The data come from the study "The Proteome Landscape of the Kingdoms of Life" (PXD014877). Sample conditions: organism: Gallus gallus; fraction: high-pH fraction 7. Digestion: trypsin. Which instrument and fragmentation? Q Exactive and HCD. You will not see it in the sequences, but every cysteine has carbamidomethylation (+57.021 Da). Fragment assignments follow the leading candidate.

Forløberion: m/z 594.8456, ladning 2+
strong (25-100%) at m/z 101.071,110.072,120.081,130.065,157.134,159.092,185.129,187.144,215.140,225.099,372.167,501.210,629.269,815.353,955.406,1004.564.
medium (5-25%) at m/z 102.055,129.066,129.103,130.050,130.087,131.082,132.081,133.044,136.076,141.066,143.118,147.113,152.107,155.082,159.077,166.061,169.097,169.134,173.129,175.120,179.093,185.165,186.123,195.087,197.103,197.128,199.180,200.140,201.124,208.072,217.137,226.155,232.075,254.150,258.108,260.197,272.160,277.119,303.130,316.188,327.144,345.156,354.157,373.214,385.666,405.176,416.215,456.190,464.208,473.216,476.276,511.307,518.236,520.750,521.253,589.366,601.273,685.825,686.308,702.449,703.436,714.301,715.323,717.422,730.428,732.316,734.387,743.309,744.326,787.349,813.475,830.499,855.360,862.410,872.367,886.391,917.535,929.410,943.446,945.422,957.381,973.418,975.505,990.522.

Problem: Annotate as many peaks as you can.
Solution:
ion	m/z
immonium Q	101.071
immonium E	102.055
y1-H2O	129.103
y1-NH3	130.087
y1	147.113
a2	157.134
b2	185.129
b3-H2O	254.150
y2	260.197
b3	272.160
internal SSQ	303.130
internal LSSQ	416.215
y4	476.276
y6	702.449
y7-NH3	813.475
y7	830.499
y8	917.535
y9	1004.564

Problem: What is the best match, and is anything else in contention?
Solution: ALSSQLLSELK (prob. 0.99)

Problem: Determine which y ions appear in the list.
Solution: y1, y2, y4, y6, y7, y8 and y9.